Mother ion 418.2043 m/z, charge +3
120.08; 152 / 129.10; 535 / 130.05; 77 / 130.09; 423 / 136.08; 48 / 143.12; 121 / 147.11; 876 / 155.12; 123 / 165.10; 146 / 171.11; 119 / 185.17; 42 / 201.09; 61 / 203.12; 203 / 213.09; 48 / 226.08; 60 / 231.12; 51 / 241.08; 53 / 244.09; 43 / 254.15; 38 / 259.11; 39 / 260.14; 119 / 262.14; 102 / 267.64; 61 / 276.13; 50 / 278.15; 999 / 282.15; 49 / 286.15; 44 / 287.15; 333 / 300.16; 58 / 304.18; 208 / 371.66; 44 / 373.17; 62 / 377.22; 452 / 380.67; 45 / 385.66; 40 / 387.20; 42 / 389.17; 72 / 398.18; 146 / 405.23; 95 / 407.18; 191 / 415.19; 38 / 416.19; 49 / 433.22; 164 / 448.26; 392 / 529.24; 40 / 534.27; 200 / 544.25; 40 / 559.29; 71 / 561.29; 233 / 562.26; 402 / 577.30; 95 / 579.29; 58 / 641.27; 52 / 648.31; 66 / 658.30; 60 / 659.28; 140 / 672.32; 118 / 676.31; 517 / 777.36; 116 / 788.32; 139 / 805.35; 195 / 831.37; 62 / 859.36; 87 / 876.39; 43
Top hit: FREENEAVMK (prob. 0.99)
PTMs: none
Molecular formula: C53H85N15O18S
Precursor mass error: -0.6 ppm
Explained intensity: 79%
Cleavages seen: 8 of 9
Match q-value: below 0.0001
Residues whose order the peaks leave open: F1-R2
Assigned peaks:
mz,ion
278.15,y2
147.11,y1
129.10,y1-18
676.31,b5
377.22,y3
130.09,y1-17
562.26,b4
448.26,y4
287.15,b2-17
304.18,b2
203.12,int. VM-28
534.27,a4
805.35,b6
433.22,b3
120.08,immonium F
659.28,b5-17
788.32,b6-17
143.12,int. AV-28
171.11,int. AV
260.14,y2-18
777.36,a6
577.30,y5
405.23,a3
859.36,b7-17
559.29,y5-18
648.31,a5
201.09,int. EA
658.30,b5-18
226.08,int. EN-18
300.16,int. EAV
231.12,int. VM
282.15,int. EAV-18
286.15,int. RE
244.09,int. EN
876.39,b7
529.24,int. REEN
544.25,b4-18
415.19,int. REE

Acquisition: The study's record names Sulfurospirillum multivorans and Sulfurospirillum cavolei NBRC 109482. Proteomics of Sulfurospirillum multivorans and Sulfurospirillum cavolei to study fermentative hydrogen production. Cells were grown on pyruvate alone (fermentation) or pyruvate with fumarate as electron acceptor (respiration), and their proteomes were compared to identify the hydrogenase and enzymes involved in fermentation. The sample: material: cells; extract: crude extract, short SDS gel cleanup. The proteins were cleaved with trypsin. Mass spectrometer: Orbitrap Fusion. Fragmentation method: HCD.